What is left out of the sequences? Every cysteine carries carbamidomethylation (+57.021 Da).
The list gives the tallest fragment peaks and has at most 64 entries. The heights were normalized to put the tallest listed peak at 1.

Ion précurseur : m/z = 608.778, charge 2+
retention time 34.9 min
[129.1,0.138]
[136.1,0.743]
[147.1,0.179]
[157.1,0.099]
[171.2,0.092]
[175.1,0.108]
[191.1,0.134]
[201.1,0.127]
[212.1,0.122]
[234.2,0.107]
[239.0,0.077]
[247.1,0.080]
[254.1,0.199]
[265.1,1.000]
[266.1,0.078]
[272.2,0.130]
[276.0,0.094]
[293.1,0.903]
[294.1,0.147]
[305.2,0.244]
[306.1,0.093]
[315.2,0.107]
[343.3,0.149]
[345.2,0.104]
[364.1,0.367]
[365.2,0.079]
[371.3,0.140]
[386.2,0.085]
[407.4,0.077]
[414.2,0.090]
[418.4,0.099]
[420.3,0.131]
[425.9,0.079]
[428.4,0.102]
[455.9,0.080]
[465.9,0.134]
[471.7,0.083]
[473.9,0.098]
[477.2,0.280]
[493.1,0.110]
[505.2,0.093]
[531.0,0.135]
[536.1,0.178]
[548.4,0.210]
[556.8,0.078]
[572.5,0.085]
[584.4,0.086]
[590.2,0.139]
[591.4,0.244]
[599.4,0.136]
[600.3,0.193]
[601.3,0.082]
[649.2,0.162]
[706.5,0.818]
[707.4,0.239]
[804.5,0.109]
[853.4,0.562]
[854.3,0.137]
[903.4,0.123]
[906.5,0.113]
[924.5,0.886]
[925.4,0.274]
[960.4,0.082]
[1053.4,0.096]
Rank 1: YEAFGTAGN[Deamidated]ASK
Conf.: 98%
Mods: deamidation on N9; Elemental formula: C53H77N13O20; Cleavages seen: 10 of 11; Precursor neutral mass: 1215.541 Da
What each peak is: a2+ at 265.1; b2+ at 293.1; y10+ at 924.5; y8+ at 706.5; y9+ at 853.4; b3+ at 364.1; y5+ at 477.2; y10+ M+1 at 925.4; y3+ at 305.2; y8+ M+1 at 707.4; y6+ at 548.4; y1+ at 147.1; y7+ at 649.2; y1-H2O+ at 129.1; y9+ M+1 at 854.3; y4+ at 420.3; b4-H2O+ at 493.1; y2+ at 234.2; y11+ or b11-NH3+ at 1053.4; b3+ M+1 at 365.2

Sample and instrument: Digest: trypsin. The measurements used Orbitrap Fusion as the mass spectrometer and HCD for fragmentation. Fragment masses are of low resolution, good to about 0.5 m/z.